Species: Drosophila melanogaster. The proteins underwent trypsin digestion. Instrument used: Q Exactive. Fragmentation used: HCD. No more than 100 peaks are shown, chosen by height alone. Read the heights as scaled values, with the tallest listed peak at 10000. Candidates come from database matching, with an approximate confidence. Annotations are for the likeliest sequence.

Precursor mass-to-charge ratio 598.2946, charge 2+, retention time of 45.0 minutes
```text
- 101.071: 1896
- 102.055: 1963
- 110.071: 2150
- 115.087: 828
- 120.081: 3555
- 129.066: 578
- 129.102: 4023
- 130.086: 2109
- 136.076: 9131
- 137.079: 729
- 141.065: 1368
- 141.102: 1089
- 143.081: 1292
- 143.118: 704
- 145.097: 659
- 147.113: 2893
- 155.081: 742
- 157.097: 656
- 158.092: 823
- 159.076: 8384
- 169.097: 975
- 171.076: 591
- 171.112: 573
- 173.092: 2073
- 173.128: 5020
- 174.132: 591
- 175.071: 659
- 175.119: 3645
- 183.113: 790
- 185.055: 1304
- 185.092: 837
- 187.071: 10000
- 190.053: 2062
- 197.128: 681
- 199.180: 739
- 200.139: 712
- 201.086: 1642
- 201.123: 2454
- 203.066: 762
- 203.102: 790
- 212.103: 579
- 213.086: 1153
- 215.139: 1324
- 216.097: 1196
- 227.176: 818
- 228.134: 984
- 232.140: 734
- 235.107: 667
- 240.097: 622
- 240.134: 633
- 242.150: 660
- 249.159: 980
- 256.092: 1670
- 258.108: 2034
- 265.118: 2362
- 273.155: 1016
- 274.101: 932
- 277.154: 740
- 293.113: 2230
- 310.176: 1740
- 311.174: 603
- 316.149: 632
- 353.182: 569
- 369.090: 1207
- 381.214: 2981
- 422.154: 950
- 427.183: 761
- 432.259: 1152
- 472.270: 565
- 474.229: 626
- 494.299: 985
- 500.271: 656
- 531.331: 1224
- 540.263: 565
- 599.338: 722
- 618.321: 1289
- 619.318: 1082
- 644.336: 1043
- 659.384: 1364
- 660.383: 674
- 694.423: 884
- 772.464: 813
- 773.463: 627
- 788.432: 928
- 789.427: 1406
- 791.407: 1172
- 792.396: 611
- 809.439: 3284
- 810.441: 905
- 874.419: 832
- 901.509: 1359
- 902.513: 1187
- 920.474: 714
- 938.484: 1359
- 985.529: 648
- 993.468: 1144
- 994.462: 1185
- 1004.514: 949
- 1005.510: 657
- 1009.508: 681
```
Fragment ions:
y(1) +K	147.113
y(2) +Y	310.176
y(3) +A	381.214
y(4) +I	494.299
y(7) +N(+0.98)SL	809.439
y(8) +E	938.484
y(9) +A	1009.508
b(2) +DA	187.071
b(3) +A	258.108
y(1)-H2O	129.102
y(1)-NH3	130.086
y(8)-H2O	920.474
b(3)-H2O	240.097
a(2)	159.076
int. N(+0.98)SL	316.149
imm. E	102.055
imm. Y	136.076
imm. Y isotope	137.079
y(7) isotope	810.441
Top candidate: DAAEN(+0.98)SLIAYK
Match confidence: 0.98
Next best: -
Calculated monoisotopic mass: 1194.5768 Da
Mass error: -1.8 ppm
Backbone bonds with an ion: 7 of 10
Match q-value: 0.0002
Precursor neutral mass: 1194.575 Da
Order not shown by the fragments: D1-A2, N5-L7